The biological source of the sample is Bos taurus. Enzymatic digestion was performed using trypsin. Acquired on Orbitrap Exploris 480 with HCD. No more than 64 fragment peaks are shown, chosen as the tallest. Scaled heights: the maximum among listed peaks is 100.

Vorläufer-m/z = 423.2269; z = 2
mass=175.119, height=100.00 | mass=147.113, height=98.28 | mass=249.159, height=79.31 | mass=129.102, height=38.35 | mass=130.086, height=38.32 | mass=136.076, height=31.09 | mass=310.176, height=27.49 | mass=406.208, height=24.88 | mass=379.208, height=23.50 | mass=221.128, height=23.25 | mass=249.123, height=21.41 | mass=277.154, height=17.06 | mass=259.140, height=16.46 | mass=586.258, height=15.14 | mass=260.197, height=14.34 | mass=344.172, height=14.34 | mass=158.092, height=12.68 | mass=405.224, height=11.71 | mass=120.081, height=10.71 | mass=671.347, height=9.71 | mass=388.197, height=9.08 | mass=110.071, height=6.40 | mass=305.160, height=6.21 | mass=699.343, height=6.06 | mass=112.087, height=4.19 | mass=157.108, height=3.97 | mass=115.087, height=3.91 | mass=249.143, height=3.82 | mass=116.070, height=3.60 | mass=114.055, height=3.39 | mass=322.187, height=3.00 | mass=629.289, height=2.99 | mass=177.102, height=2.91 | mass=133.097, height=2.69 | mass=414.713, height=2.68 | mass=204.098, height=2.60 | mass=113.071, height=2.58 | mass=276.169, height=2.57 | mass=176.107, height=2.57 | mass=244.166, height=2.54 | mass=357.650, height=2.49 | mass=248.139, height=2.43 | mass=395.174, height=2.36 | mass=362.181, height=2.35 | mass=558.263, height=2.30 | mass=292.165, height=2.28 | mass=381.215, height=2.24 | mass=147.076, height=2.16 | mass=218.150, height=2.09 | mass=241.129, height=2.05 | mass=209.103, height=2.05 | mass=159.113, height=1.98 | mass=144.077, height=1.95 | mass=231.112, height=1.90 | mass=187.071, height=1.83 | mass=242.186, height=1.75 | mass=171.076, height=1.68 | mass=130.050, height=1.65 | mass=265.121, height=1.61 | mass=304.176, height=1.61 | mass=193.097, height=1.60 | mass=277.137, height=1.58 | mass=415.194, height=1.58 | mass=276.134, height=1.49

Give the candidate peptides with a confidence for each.
REENGLK 90%

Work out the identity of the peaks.
147.113: y1
260.197: y2
415.194: b3
265.121: b4++
586.258: b5
699.343: b6
129.102: y1-H2O
130.086: y1-NH3
242.186: y2-H2O
558.263: a5
671.347: a6
414.713: prec-NH3++
112.087: immonium R-NH3

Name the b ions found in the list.
b3, b4, b5 and b6.

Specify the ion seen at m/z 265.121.
m/z 265.121 is assigned as b4++, that is, the first 4 residues (REEN), charge 2+.

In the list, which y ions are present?
y1 and y2.